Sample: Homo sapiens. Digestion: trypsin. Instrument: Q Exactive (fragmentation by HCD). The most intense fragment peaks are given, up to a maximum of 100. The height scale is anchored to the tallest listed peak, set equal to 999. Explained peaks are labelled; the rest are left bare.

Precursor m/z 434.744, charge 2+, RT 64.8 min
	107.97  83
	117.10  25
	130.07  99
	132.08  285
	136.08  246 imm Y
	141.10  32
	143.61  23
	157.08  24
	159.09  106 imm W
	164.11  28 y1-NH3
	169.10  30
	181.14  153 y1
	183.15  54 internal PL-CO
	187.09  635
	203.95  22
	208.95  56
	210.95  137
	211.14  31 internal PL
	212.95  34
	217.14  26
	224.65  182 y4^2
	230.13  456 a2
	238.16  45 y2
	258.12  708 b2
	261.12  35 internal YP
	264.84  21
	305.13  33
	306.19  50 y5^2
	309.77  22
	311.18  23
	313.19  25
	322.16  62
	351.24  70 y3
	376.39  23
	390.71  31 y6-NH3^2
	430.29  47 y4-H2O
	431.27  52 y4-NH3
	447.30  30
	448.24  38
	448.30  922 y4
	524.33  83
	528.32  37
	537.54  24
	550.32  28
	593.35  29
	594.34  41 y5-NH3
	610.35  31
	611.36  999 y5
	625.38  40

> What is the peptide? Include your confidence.
AWYPLGR[+6.0201]
P(correct): 99%

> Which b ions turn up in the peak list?
b2.

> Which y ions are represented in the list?
y1, y2, y3, y4 and y5.